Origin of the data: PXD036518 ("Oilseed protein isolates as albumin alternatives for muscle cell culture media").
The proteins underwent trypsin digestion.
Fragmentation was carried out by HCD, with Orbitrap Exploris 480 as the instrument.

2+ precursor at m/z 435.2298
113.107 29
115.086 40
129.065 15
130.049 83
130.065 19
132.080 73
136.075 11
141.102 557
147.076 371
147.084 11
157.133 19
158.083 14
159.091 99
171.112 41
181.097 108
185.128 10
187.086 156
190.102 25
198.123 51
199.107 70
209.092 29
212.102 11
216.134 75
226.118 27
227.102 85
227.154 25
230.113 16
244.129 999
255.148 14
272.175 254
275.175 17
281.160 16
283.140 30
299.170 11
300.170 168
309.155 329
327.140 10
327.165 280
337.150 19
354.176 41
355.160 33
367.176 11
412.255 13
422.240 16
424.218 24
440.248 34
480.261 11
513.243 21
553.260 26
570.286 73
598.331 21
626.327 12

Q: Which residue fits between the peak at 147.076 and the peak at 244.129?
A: Observed difference: 97.053. Matching residue: proline (P). Residue mass: 97.053.

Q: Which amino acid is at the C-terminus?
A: Glutamine, symbol Q.

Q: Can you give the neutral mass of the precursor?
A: Using (m/z − 1.00728) × 2, the mass is 868.445 Da.

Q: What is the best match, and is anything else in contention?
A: LWPTQPQ, highly likely, 85%; else another sequence or form, less likely, 15%

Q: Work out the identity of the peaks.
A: 129.065 [y1-H2O]; 130.049 [y1-NH3]; 147.076 [y1]; 159.091 [W immonium]; 171.112 [PT-CO internal]; 181.097 [PT-H2O internal]; 199.107 [PT internal]; 212.102 [TQ-H2O internal]; 226.118 [y2-H2O]; 227.102 [y2-NH3]; 230.113 [TQ internal]; 244.129 [y2]; 272.175 [a2]; 300.170 [b2]; 309.155 [PTQ-H2O internal]; 327.165 [PTQ internal]; 354.176 [y3-H2O]; 355.160 [y3-NH3]; 424.218 [PTQP internal]; 480.261 [b4-H2O]; 513.243 [WPTQ internal]; 553.260 [y5-NH3]; 570.286 [y5]; 598.331 [a5]; 626.327 [b5]

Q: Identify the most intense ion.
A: The signal at m/z 244.129 is annotated y2: the last 2 residues (PQ), charge 1+.